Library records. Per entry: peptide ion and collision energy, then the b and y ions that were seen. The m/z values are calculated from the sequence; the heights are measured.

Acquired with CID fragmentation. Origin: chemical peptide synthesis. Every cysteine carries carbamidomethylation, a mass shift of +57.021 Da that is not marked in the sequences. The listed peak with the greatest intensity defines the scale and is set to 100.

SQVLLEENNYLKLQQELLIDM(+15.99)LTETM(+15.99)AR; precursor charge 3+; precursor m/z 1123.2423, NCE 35
393.19;5 [y3]
494.24;45 [y4]
541.33;5 [b5]
606.78;3 [y10^2+]
623.28;24 [y5]
663.33;3 [y11^2+]
670.38;2 [b6]
716.38;1 [b12^2+]
719.87;2 [y12^2+]
724.33;32 [y6]
772.92;2 [b13^2+]
799.42;3 [b7]
836.95;5 [b14^2+]
837.41;11 [y7]
848.42;3 [y14^2+]
900.98;6 [b15^2+]
912.45;3 [y15^2+]
913.46;4 [b8]
965.50;31 [b16^2+]
968.99;4 [y16^2+]
984.45;14 [y8]
1022.04;42 [b17^2+]
1027.51;4 [b9]
1033.04;14 [y17^2+]
1078.58;43 [b18^2+]
1089.58;3 [y18^2+]
1099.48;73 [y9]
1135.13;11 [b19^2+]
1171.11;5 [y19^2+]
1190.57;8 [b10]
1192.64;7 [b20^2+]
1212.56;48 [y10]
1228.13;4 [y20^2+]
1266.16;11 [b21^2+]
1285.15;9 [y21^2+]
1303.65;14 [b11]
1322.70;31 [b22^2+]
1325.64;21 [y11]
1349.67;3 [y22^2+]
1373.22;40 [b23^2+]
1414.20;5 [y23^2+]
1431.75;7 [b12]
1437.74;98 [b24^2+]
1438.73;100 [y12]
1470.74;7 [y24^2+]
1488.27;5 [b25^2+]
1527.28;3 [y25^2+]
1544.83;13 [b13]
1561.79;18 [b26^2+]
1567.77;4 [y13]
1597.30;5 [b27^2+]
1672.89;10 [b14]
1800.95;2 [b15]
1929.99;2 [b16]

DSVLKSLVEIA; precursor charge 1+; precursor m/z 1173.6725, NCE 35
415.22;3 [b4]
543.31;5 [b5]
630.35;4 [b6]
743.43;7 [b7]
759.46;4 [y7]
842.50;26 [b8]
872.55;4 [y8]
971.61;28 [y9]
1058.65;8 [y10]
1084.62;100 [b10]

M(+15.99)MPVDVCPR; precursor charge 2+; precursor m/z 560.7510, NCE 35
272.17;3 [y2]
279.08;20 [b2]
376.14;1 [b3]
421.71;31 [y7^2+]
432.20;9 [y3]
475.20;4 [b4]
487.23;2 [y8^2+]
531.27;10 [y4]
590.23;4 [b5]
646.30;8 [y5]
689.30;7 [b6]
745.37;3 [y6]
842.42;100 [y7]
849.33;2 [b7]
973.46;1 [y8]

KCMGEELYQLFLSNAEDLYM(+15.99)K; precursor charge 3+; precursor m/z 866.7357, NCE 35
294.15;13 [y2]
420.17;2 [b3]
443.20;1 [y7^2+]
457.21;52 [y3]
477.19;2 [b4]
500.23;1 [y8^2+]
506.22;6 [b8^2+]
543.74;4 [y9^2+]
570.30;31 [y4]
600.28;11 [y10^2+]
606.24;7 [b5]
626.79;26 [b10^2+]
673.82;10 [y11^2+]
685.32;57 [y5]
700.32;40 [b11^2+]
730.36;10 [y12^2+]
735.28;12 [b6]
756.86;69 [b12^2+]
794.39;12 [y13^2+]
800.38;45 [b13^2+]
814.37;70 [y6]
848.36;45 [b7]
857.40;26 [b14^2+]
875.92;2 [y14^2+]
885.40;41 [y7]
892.92;81 [b15^2+]
932.46;2 [y15^2+]
957.44;62 [b16^2+]
996.98;2 [y16^2+]
999.45;52 [y8]
1011.43;17 [b8]
1014.96;46 [b17^2+]
1061.51;2 [y17^2+]
1071.50;100 [b18^2+]
1086.48;92 [y9]
1090.02;8 [y18^2+]
1139.49;15 [b9]
1153.03;56 [b19^2+]
1155.54;4 [y19^2+]
1199.56;31 [y10]
1226.55;64 [b20^2+]
1235.55;6 [y20^2+]
1252.57;18 [b10]
1346.63;15 [y11]
1399.64;11 [b11]
1459.71;4 [y12]
1512.72;6 [b12]
1587.77;3 [y13]

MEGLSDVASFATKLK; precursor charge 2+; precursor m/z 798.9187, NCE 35
260.20;5 [y2]
261.09;10 [b2]
318.11;27 [b3]
388.29;7 [y3]
431.20;8 [b4]
433.26;1 [y8^2+]
482.79;4 [y9^2+]
489.34;12 [y4]
518.23;3 [b5]
540.31;4 [y10^2+]
560.38;16 [y5]
583.82;12 [y11^2+]
633.25;10 [b6]
640.37;14 [y12^2+]
669.32;100 [b13^2+]
707.45;20 [y6]
725.87;5 [b14^2+]
732.32;10 [b7]
733.40;28 [y14^2+]
803.36;2 [b8]
865.51;86 [y8]
890.39;3 [b9]
964.58;45 [y9]
1037.46;3 [b10]
1079.61;39 [y10]
1108.50;4 [b11]
1166.64;85 [y11]
1209.55;3 [b12]
1279.73;3 [y12]
1336.75;18 [y13]
1337.64;19 [b13]
1450.72;11 [b14]
1465.79;1 [y14]

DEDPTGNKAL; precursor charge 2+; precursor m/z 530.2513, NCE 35
203.14;11 [y2]
245.08;40 [b2]
331.23;9 [y3]
350.70;18 [y7^2+]
360.10;53 [b3]
408.22;20 [y8^2+]
429.19;4 [b8^2+]
445.28;4 [y4]
457.16;7 [b4]
464.70;73 [b9^2+]
472.74;7 [y9^2+]
502.30;22 [y5]
558.20;7 [b5]
603.35;7 [y6]
615.23;4 [b6]
700.40;100 [y7]
729.27;11 [b7]
815.43;49 [y8]
857.36;16 [b8]
928.40;47 [b9]

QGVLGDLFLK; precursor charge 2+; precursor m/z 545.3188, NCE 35
260.20;10 [y2]
285.16;24 [b3]
398.24;10 [b4]
403.24;10 [y7^2+]
407.27;10 [y3]
520.35;10 [y4]
635.38;14 [y5]
692.40;100 [y6]
805.48;52 [y7]

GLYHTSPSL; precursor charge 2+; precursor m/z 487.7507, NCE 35
171.11;3 [b2]
219.13;10 [y2]
316.19;92 [y3]
378.69;22 [b7^2+]
403.22;8 [y4]
422.20;58 [b8^2+]
459.24;4 [y8^2+]
471.24;10 [b4]
504.27;4 [y5]
572.28;4 [b5]
641.33;19 [y6]
659.31;100 [b6]
756.37;10 [b7]
804.39;20 [y7]
843.40;74 [b8]

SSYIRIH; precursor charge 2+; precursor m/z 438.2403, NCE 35
156.08;23 [y1]
175.07;22 [b2]
269.16;7 [y2]
269.68;2 [y4^2+]
304.16;3 [b5^2+]
338.13;10 [b3]
351.21;100 [y5^2+]
360.71;2 [b6^2+]
394.72;36 [y6^2+]
425.26;40 [y3]
451.22;7 [b4]
538.35;58 [y4]
607.32;12 [b5]
701.41;54 [y5]
720.40;38 [b6]
788.44;3 [y6]

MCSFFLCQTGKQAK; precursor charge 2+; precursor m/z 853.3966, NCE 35
292.08;11 [b2]
346.21;10 [y3]
379.11;9 [b3]
380.72;2 [y7^2+]
460.73;2 [y8^2+]
474.30;6 [y4]
517.28;2 [y9^2+]
526.18;6 [b4]
531.32;20 [y5]
590.81;6 [y10^2+]
632.37;27 [y6]
664.34;12 [y11^2+]
673.25;7 [b5]
707.86;62 [y12^2+]
744.83;8 [b12^2+]
760.43;19 [y7]
780.34;5 [b13^2+]
786.33;11 [b6]
787.88;42 [y13^2+]
920.46;100 [y8]
946.36;4 [b7]
1033.55;85 [y9]
1074.42;6 [b8]
1175.47;7 [b9]
1180.61;69 [y10]
1232.49;4 [b10]
1327.68;18 [y11]
1360.58;11 [b11]
1414.71;34 [y12]
1488.64;14 [b12]
1559.68;12 [b13]
1574.75;2 [y13]

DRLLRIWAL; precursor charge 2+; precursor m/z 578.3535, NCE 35
272.14;2 [b2]
327.71;2 [b5^2+]
477.29;2 [b7^2+]
512.81;7 [b8^2+]
520.84;100 [y8^2+]
658.40;1 [y5]
771.49;2 [y6]
884.57;5 [y7]

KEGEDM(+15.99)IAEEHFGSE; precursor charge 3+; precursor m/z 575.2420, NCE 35
235.09;4 [y2]
258.14;2 [b2]
292.11;2 [y3]
353.64;7 [b6^2+]
410.18;17 [b7^2+]
417.67;7 [y7^2+]
439.18;9 [y4]
444.21;11 [b4]
445.70;18 [b8^2+]
453.19;24 [y8^2+]
509.73;7 [y9^2+]
510.22;13 [b9^2+]
559.24;4 [b5]
643.27;29 [b11^2+]
705.28;13 [y6]
706.27;24 [b6]
716.81;7 [b12^2+]
733.79;2 [y13^2+]
745.32;35 [b13^2+]
788.83;100 [b14^2+]
798.31;5 [y14^2+]
819.36;19 [b7]
834.33;37 [y7]
890.39;5 [b8]
905.36;24 [y8]
1018.45;3 [y9]
1019.43;2 [b9]

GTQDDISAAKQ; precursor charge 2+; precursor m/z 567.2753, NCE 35
275.17;82 [y2]
287.14;4 [b3]
346.21;35 [y3]
402.16;10 [b4]
417.25;31 [y4]
488.24;96 [y9^2+]
494.24;6 [b10^2+]
504.28;100 [y5]
517.19;20 [b5]
538.76;14 [y10^2+]
617.36;24 [y6]
630.27;55 [b6]
717.30;18 [b7]
732.39;22 [y7]
788.34;20 [b8]
847.42;37 [y8]
859.38;88 [b9]
975.47;14 [y9]
987.47;92 [b10]

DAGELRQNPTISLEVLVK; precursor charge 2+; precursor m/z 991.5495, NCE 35
359.27;4 [y3]
458.33;7 [y4]
541.76;6 [b10^2+]
587.38;3 [y5]
598.31;3 [b11^2+]
641.82;9 [b12^2+]
642.32;7 [b6]
698.36;3 [b13^2+]
700.46;2 [y6]
748.94;3 [y13^2+]
762.89;28 [b14^2+]
770.38;6 [b7]
787.49;15 [y7]
805.49;28 [y14^2+]
812.42;9 [b15^2+]
868.96;5 [b16^2+]
870.01;5 [y15^2+]
884.42;24 [b8]
898.52;2 [y16^2+]
900.58;4 [y8]
918.50;5 [b17^2+]
934.04;100 [y17^2+]
981.47;2 [b9]
1082.52;7 [b10]
1098.68;9 [y10]
1195.61;44 [b11]
1212.72;3 [y11]
1282.64;7 [b12]
1340.78;3 [y12]
1395.72;8 [b13]
1496.88;2 [y13]
1524.77;17 [b14]
1623.83;13 [b15]
1736.92;12 [b16]
1835.99;7 [b17]